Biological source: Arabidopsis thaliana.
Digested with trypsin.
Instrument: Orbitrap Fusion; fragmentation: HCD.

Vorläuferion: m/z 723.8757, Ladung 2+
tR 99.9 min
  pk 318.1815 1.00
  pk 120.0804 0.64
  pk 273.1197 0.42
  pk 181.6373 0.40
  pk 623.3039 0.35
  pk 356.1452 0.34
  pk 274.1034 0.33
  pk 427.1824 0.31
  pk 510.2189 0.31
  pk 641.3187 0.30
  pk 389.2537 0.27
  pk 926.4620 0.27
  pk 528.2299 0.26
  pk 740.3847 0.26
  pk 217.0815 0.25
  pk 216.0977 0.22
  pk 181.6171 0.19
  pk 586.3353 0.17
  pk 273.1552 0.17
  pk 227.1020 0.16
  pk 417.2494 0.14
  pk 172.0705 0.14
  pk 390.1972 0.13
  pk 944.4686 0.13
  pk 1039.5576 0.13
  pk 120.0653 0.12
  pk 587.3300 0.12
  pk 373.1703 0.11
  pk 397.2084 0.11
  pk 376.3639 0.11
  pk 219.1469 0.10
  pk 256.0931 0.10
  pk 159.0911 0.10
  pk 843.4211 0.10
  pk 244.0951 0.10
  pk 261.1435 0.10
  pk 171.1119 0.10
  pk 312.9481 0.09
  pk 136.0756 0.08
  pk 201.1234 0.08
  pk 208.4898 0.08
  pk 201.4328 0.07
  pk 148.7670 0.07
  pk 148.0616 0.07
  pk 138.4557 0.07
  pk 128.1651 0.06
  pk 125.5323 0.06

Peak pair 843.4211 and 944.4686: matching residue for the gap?
A residue mass of 101.0477, that of threonine (T), matches the observed gap of 101.0475.

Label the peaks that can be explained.
mz,ion
120.0653,y1
390.1972,y4
171.1119,b2
318.1815,b3
417.2494,b4
843.4211,b8
944.4686,b9
216.0977,y2-H2O
217.0815,y2-NH3
273.1197,y3-H2O
274.1034,y3-NH3
373.1703,y4-NH3
926.4620,b9-H2O
389.2537,a4
172.0705,int(GN)
227.1020,int(PE)
356.1452,int(PEE)
427.1824,int(PEEA)
528.2299,int(PEEAT)
120.0804,imm(F)

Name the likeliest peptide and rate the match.
* IGFVPEEATIVGNT	0.99

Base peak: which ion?
Assignment for m/z 318.1815: b3, i.e. the first 3 residues (IGF), charge 1+.

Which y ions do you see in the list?
y1 and y4.

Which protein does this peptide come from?
Ferredoxin-dependent glutamate synthase 1, chloroplastic/mitochondrial (GLU1, Q9ZNZ7), residues 1450 to 1463; it is shared, with other genes numbering 4.